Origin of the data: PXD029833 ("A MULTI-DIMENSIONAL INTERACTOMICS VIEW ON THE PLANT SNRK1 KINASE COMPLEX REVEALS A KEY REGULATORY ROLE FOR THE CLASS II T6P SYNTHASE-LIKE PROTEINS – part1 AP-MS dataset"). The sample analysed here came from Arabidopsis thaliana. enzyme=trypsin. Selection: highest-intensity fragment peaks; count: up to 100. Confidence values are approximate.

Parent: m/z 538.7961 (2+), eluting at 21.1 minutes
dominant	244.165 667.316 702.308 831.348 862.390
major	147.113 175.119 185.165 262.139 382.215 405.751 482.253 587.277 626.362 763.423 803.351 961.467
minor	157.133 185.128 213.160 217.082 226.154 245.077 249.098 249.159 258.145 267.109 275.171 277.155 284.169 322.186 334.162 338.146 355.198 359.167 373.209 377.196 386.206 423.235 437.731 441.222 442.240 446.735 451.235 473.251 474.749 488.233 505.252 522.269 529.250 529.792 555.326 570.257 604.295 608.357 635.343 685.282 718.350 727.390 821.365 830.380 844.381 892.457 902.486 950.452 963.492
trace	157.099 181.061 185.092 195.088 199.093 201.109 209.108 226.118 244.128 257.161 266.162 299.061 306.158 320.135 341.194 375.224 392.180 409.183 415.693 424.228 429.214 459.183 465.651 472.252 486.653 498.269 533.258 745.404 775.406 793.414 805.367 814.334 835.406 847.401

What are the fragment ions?
482.253 y9^2+, 626.362 y6, 382.215 y7^2+, 147.113 y1, 763.423 y7, 522.269 b5, 555.326 y5, 442.240 y4, 446.735 y8^2+, 892.457 y8, 373.209 y7-18^2+, 451.235 b4, 185.128 b2, 157.133 a2, 437.731 y8-18^2+, 338.146 internal-AEH, 423.235 a4, 529.792 p-18^2+, 322.186 internal-HAL, 963.492 y9, 608.357 y6-18, 284.169 y2, 635.343 b6, 473.251 y9-18^2+, 341.194 y3, 793.414 b8, 775.406 b8-18, 409.183 internal-AEHA, 266.162 y2-18, 320.135 internal-AEH-18, 424.228 y4-18, 745.404 y7-18

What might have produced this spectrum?
1) IAEHALTGHK [99%]
Likely interfering peptide: RSDIDDEPK (2+, m/z 537.76): 244.165 y2, 359.167 b3, 472.252 b4, 488.233 y4, 587.277 b5, 702.308 b6, 831.348 b7